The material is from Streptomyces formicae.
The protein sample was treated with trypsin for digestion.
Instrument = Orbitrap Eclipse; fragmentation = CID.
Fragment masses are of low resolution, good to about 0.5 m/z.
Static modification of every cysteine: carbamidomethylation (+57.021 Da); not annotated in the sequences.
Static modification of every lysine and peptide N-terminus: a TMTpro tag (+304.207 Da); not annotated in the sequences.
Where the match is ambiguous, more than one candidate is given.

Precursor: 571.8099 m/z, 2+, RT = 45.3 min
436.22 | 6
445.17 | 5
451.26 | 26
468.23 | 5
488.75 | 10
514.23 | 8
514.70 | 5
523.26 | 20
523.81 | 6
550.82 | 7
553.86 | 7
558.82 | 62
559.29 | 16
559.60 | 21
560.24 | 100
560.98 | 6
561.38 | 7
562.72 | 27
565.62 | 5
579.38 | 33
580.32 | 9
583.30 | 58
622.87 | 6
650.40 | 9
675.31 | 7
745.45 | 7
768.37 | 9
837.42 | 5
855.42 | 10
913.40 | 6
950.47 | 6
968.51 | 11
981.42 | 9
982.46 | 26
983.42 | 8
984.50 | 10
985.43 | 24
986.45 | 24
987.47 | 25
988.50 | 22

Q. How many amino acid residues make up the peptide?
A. It contains 8 residues.

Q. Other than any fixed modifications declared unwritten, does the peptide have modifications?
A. No, there is none to report.

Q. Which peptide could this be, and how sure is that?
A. YDGGASIR
Confidence: 0.99

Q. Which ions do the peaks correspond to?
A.
468.23: b1
560.24: y6
562.72: p-H2O²⁺
583.30: b2
675.31: y7
768.37: b5
837.42: b6-H2O
855.42: b6
950.47: b7-H2O
968.51: b7